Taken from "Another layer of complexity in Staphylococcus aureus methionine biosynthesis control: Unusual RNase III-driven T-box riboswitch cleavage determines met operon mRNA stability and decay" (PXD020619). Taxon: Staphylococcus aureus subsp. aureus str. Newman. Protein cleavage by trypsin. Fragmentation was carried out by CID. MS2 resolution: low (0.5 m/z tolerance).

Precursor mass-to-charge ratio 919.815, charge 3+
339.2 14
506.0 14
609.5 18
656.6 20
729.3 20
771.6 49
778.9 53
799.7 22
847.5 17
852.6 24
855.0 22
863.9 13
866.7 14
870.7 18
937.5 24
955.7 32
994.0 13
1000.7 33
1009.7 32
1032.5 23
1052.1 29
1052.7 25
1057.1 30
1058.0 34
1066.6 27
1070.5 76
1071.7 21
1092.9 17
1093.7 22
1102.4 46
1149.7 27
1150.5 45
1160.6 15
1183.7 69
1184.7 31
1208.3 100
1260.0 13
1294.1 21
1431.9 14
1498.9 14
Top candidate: ENIQAALEYGAVDTVIDAIDTIVTSK[Label:13C(6)15N(2)] 90%
Formula: C114[13C]6H197N27[15N]2O44
Calculated mass: 2756.4211 Da
Backbone bonds with an ion: 12 of 25
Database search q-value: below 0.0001
Source protein: Ribitol-5-phosphate cytidylyltransferase 1 (tarI1, Q99WW8)
Position in protein: 124-149
Order taken from the database: E1-A6, E8-Y9, G10-A11, D13-V15, A18-I19, I22-V23, T24-K26
Ions assigned:
b_3-H2O	339.2
y_6	656.6
b_14-H2O 2+	729.3
y_7	771.6
b_15-H2O 2+	778.9
y_15 2+	799.7
y_17 2+	863.9
b_18 2+ or y_9-H2O	937.5
y_9	955.7
b_19 2+	994.0
y_19-H2O 2+	1000.7
y_19 2+	1009.7
b_9	1032.5
y_10-H2O	1052.7
y_20-H2O 2+	1057.1
y_20 2+	1066.6
y_10	1070.5
y_10 13C	1071.7
b_21 2+	1102.4
b_22-H2O 2+	1149.7
b_11	1160.6
y_11	1183.7
y_11 13C	1184.7
b_23 2+	1208.3
y_14	1498.9